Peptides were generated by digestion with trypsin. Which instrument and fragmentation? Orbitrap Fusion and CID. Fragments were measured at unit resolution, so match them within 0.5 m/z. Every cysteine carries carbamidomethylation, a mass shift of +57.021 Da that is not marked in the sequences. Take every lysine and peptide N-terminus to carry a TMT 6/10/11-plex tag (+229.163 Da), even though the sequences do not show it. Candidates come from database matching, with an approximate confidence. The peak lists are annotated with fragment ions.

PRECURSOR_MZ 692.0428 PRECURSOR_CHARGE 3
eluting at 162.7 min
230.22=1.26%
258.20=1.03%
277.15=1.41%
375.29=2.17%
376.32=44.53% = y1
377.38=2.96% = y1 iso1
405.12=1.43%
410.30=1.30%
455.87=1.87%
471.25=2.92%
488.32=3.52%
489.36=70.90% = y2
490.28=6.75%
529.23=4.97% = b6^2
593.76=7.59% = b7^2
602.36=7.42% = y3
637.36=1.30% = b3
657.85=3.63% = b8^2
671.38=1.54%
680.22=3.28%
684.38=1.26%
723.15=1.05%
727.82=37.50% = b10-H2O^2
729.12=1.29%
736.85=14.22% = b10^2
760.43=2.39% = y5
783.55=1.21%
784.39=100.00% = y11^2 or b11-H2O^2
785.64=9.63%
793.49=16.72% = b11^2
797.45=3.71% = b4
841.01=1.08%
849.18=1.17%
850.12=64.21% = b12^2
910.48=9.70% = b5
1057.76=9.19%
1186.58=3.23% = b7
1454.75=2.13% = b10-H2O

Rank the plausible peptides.
MFECLFEQASLLK
P(correct): 0.99

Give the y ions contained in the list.
y1, y2, y3 and y5.

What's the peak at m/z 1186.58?
m/z 1186.58: b7, the first 7 residues (MFECLFE), charge 1+.

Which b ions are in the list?
b3, b4, b5, b6, b7, b8, b10, b11 and b12.